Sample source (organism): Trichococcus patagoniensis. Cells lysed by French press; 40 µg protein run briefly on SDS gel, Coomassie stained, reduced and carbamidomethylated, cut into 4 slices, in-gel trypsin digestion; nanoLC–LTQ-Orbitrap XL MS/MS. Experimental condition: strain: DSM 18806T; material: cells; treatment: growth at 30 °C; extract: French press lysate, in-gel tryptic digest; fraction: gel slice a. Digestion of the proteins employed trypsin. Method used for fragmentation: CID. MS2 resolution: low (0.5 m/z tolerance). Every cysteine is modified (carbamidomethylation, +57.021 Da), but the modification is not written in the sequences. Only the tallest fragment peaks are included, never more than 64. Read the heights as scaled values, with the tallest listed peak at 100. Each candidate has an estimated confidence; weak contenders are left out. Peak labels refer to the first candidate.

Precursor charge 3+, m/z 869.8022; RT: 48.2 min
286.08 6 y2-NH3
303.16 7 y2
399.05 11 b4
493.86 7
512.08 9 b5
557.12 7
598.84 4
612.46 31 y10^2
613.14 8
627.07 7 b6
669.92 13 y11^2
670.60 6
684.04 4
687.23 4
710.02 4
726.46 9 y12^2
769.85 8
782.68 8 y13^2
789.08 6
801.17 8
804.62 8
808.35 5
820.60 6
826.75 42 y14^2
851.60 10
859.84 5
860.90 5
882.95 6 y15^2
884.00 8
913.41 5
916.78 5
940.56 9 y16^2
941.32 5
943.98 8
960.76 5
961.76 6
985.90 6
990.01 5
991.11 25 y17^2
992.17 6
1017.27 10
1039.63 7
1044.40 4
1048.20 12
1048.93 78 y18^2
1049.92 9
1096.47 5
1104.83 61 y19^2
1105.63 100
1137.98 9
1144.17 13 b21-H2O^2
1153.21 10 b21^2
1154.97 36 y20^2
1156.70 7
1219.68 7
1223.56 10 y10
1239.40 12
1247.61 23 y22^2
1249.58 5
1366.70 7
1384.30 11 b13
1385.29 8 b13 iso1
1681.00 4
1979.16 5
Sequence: IGEVLDTDLSILDPIEPQKIDQR (confidence 99%)
Modifications: none
Monoisotopic mass: 2606.3803 Da
Share of listed intensity explained: 54%
Bonds covered: 13 of 22
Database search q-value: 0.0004
Source protein: ATP-binding cassette subfamily B protein (C8U37_103172, A0A2T5IPN1)
Protein positions: 473-495
Protein's organism: Trichococcus patagoniensis
Order not shown by the fragments: G2-E3, P14-D21, Q22-R23